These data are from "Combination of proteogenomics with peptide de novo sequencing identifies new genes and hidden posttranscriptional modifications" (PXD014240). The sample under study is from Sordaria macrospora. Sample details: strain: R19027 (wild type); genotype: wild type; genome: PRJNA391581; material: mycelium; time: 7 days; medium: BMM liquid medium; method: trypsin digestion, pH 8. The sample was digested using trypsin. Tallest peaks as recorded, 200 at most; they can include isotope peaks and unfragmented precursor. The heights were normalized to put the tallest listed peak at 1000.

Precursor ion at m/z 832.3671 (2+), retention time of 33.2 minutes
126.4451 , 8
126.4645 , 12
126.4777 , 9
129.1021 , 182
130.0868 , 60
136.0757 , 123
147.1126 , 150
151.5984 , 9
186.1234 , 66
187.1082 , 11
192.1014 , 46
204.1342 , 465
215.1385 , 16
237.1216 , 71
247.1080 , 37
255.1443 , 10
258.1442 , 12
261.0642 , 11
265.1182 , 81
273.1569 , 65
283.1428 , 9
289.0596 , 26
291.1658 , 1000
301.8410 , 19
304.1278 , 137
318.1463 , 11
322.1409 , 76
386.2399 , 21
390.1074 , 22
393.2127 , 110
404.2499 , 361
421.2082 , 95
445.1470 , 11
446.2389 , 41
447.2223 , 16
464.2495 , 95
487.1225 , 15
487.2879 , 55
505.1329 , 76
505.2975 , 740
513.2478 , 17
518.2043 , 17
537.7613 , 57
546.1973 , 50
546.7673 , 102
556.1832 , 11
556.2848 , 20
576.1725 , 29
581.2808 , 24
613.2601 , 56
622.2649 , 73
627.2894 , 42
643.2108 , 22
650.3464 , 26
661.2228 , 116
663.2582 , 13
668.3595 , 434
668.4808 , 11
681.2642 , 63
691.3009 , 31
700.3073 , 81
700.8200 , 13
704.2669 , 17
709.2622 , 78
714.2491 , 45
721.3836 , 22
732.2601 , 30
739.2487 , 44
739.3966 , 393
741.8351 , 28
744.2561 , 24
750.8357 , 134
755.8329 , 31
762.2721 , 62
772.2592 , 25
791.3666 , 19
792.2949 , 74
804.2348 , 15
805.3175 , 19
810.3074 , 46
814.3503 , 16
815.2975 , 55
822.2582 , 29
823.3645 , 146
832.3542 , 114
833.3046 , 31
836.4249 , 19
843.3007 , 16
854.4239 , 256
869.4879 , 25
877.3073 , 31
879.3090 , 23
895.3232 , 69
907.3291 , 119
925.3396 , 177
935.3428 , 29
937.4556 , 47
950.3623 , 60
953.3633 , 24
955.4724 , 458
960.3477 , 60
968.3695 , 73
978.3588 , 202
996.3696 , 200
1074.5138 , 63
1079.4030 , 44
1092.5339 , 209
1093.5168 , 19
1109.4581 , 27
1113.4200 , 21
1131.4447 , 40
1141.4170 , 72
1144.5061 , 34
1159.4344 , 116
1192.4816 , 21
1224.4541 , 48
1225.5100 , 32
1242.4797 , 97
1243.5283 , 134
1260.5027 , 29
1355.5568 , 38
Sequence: YTGVC[Trioxidation]HTDAYTLSGK
Confidence: highly likely, 90%
PTMs: trioxidation on C5 | Elemental formula: C70H106N18O27S | Theoretical neutral mass: 1662.7196 Da | Error: +0.1 ppm | Intensity explained: 81% | Bonds covered: 14 of 14 | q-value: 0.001 | Organism: Sordaria macrospora | Precursor neutral mass: 1662.720 Da | Order not fixed by the main ion series: none
Explained peaks:
| m/z | ion |
|---|---|
| 129.1021 | y1-H2O |
| 130.0868 | y1-NH3 |
| 136.0757 | immonium Y |
| 147.1126 | y1 |
| 186.1234 | y2-H2O |
| 187.1082 | y2-NH3 |
| 204.1342 | y2 |
| 215.1385 | int. TL |
| 237.1216 | a2 |
| 247.1080 | b2-H2O |
| 258.1442 | int. TGV |
| 261.0642 | int. C[Trioxidation]H-CO |
| 265.1182 | b2 |
| 273.1569 | y3-H2O |
| 289.0596 | int. C[Trioxidation]H |
| 291.1658 | y3 |
| 304.1278 | b3-H2O |
| 322.1409 | b3 |
| 386.2399 | y4-H2O |
| 390.1074 | int. C[Trioxidation]HT |
| 393.2127 | a4 |
| 404.2499 | y4 |
| 421.2082 | b4 |
| 445.1470 | int. GVC[Trioxidation]H |
| 487.2879 | y5-H2O |
| 505.1329 | int. C[Trioxidation]HTD |
| 505.2975 | y5 |
| 537.7613 | y10-H2O(2+) |
| 546.7673 | y10(2+) |
| 613.2601 | y11-H2O(2+) |
| 622.2649 | y11(2+) |
| 650.3464 | y6-H2O |
| 668.3595 | y6 |
| 681.2642 | a6 |
| 691.3009 | y13-H2O(2+) |
| 700.3073 | y13(2+) |
| 709.2622 | b6 |
| 721.3836 | y7-H2O |
| 739.3966 | y7 |
| 741.8351 | y14-H2O(2+) |
| 750.8357 | y14(2+) |
| 792.2949 | b7-H2O |
| 810.3074 | b7 |
| 823.3645 | prec-H2O(2+) |
| 854.4239 | y8 |
| 907.3291 | b8-H2O |
| 925.3396 | b8 |
| 937.4556 | y9-H2O |
| 955.4724 | y9 |
| 978.3588 | b9-H2O |
| 996.3696 | b9 |
| 1074.5138 | y10-H2O |
| 1092.5339 | y10 |
| 1131.4447 | a10 |
| 1141.4170 | b10-H2O |
| 1159.4344 | b10 |
| 1225.5100 | y11-H2O |
| 1242.4797 | b11-H2O |
| 1243.5283 | y11 |
| 1355.5568 | b12-H2O |